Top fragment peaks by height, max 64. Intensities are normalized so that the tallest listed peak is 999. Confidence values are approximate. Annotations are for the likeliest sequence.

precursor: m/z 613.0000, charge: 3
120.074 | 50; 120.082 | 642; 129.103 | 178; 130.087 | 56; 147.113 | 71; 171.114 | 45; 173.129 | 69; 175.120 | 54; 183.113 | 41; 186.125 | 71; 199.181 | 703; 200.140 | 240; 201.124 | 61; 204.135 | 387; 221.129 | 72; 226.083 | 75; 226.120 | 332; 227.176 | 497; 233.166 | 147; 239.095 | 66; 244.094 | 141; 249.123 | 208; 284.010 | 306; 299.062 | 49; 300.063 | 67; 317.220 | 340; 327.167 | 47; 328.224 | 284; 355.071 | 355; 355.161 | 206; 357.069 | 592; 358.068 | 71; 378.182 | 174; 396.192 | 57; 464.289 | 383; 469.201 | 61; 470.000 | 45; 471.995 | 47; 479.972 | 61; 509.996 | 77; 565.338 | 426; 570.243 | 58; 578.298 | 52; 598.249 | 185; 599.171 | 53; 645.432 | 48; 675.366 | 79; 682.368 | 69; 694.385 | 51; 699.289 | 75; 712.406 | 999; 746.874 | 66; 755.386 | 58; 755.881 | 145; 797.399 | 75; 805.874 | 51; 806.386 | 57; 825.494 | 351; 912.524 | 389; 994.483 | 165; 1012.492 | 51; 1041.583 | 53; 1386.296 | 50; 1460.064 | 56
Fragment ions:
120.082,immonium F
129.103,y_1-18
130.087,y_1-17
147.113,y_1
171.114,int LG
173.129,int SL-28
183.113,int SL-18
186.125,y_2-18
199.181,a_2
201.124,int SL
204.135,y_2
221.129,int FT-28
226.083,int EN-18
226.120,int PQ
227.176,b_2
244.094,int EN
249.123,int FT
317.220,y_3
327.167,int TPQ
328.224,b_3
355.161,int PQE
378.182,int FTF-18
396.192,int FTF
464.289,y_4
565.338,y_5
598.249,int PQENE
712.406,y_6
746.874,y_13-17^2+
755.386,y_13^2+
797.399,y_14-17^2+
825.494,y_7
912.524,y_8
994.483,b_9-18
1012.492,b_9
Hits:
#1 LLTPQENESLFTFLGK (99%)
Modified residues: none
Chemical formula: C85H133N19O26
Calculated monoisotopic mass: 1835.9669 Da
Bond coverage: 10 of 15
Protein: Actin nucleation-promoting factor WASL (WASL, O00401)
Location: 21-36

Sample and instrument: Organism of origin: Homo sapiens. Precursor fragmentation: HCD.